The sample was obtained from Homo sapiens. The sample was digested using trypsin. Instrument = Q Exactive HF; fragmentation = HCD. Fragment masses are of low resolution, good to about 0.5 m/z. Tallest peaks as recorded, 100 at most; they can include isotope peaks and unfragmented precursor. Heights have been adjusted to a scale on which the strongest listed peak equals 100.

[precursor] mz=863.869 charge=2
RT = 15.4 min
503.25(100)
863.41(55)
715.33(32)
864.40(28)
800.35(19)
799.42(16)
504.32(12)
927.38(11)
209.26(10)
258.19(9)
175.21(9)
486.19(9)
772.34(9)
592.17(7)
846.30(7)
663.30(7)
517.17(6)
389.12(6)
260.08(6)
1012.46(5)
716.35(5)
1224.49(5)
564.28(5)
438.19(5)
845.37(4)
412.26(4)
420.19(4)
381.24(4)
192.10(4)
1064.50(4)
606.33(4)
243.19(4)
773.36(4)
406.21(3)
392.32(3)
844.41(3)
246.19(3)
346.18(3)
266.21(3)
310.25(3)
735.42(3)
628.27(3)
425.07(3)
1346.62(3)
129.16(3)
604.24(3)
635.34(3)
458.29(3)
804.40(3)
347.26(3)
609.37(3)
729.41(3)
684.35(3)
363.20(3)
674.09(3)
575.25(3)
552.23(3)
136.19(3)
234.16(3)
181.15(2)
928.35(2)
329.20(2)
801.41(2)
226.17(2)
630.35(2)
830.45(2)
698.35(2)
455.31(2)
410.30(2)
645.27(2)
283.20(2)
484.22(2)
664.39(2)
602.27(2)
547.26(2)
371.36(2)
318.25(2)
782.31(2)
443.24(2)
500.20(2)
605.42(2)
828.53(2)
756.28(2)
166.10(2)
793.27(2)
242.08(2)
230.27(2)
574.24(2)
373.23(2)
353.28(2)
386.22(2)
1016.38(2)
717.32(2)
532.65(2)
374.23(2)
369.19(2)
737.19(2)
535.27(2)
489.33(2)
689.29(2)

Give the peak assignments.
y1 +R 175.21 | y2 +A 246.19 | y3 +C(+57.02) 406.21 | y4 +P 503.25 | y6 +PD 715.33 | y7 +D 830.45 | y8 +P 927.38 | y9 +H 1064.50 | y12 +GPQ 1346.62 | b2 +AH 209.26 | b3 +G 266.21 | b4 +D 381.24 | b5 +G 438.19 | b6 +P 535.27 | b7 +Q 663.30 | b8 +H 800.35 | b10 +PD 1012.46 | b12 +PD 1224.49 | y3-NH3 389.12 | y4-NH3 486.19 | y6-NH3 698.35 | b4-H2O 363.20 | b5-H2O 420.19 | b6-H2O 517.17 | b8-H2O 782.31 | a2 181.15 | a7 635.34 | a8 772.34 | y4 iso1 504.32 | b7 iso1 664.39 | y6 iso1 716.35 | b8 iso1 801.41 | y8 iso1 928.35

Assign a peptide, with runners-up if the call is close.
{"AHGDGPQHPDPDPC(+57.02)AR": "99%"}